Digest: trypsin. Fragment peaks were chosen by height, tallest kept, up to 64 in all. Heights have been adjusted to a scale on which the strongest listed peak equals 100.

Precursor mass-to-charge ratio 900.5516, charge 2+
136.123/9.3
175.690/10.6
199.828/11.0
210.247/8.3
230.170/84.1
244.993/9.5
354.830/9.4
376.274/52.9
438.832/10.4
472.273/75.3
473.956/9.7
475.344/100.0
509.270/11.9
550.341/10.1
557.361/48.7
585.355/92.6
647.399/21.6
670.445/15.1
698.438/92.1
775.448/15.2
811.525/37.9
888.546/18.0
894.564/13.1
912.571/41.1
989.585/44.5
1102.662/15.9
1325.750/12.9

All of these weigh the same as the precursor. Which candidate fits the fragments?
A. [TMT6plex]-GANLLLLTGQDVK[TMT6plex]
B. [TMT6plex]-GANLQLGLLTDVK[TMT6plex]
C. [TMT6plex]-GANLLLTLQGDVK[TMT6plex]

C
The number of matched b and y ions is 10 for A, 5 for B and 13 for C.

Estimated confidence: 0.99
Assigned peaks:
- 230.17: whole tag
- 376.27: y1
- 472.27: b3
- 475.34: y2
- 557.36: a4
- 585.36: b4
- 647.40: y4
- 670.45: a5
- 698.44: b5
- 775.45: y5
- 811.53: b6
- 888.55: y6
- 894.56: b7-H2O
- 912.57: b7
- 989.59: y7
- 1102.66: y8
- 1325.75: b11